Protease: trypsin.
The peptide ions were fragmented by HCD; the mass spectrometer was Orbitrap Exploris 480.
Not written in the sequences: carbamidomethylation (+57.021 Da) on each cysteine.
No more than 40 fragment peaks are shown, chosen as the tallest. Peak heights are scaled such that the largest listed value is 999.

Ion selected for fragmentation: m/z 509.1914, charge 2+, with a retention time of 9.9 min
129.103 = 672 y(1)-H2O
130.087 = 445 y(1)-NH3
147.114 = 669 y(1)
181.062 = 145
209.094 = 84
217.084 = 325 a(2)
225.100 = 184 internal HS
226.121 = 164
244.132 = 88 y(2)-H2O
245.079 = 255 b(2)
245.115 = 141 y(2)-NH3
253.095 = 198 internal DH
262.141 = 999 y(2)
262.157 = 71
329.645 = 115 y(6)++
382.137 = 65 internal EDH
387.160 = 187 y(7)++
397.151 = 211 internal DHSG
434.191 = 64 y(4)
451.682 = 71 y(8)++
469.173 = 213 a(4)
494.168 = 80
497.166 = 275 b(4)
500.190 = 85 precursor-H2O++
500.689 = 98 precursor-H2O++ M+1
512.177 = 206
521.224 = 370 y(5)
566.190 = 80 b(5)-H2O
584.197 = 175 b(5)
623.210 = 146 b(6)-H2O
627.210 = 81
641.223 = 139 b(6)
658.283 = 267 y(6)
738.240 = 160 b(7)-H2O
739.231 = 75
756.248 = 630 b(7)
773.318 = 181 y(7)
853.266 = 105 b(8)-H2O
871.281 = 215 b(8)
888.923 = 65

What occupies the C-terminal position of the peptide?
Lysine, i.e. K.

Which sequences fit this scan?
DEDHSGDDK (prob. 0.99)